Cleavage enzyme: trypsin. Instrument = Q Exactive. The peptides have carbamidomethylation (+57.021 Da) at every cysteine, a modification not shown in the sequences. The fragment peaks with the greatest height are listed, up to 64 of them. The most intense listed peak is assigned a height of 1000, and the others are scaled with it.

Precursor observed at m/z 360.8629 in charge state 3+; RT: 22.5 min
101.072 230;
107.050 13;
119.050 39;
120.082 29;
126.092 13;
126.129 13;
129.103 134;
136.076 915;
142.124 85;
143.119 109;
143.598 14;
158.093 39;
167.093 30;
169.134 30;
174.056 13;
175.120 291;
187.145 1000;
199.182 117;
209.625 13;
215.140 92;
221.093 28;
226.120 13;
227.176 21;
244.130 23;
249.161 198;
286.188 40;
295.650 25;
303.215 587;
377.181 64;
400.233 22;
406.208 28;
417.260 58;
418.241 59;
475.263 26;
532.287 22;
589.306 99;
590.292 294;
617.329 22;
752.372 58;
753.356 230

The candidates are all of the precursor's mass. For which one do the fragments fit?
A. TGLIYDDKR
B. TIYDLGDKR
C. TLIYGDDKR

Option: C; peptide: TLIYGDDKR. Matched b and y ion counts: 4 for A, 6 for B and 9 for C.

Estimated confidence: 99%
Interpreted peaks:
187.145	a2+
136.076	imm. Y
303.215	y2+
590.292	y5+
175.120	y1+
753.356	y6+
199.182	int LI-CO
215.140	b2+
377.181	y6++
418.241	y3+
286.188	y2-NH3+
158.093	y1-NH3+
221.093	int YG
295.650	y5++
244.130	int DK
400.233	y3-H2O+
227.176	int LI
143.598	y2-NH3++
209.625	y3++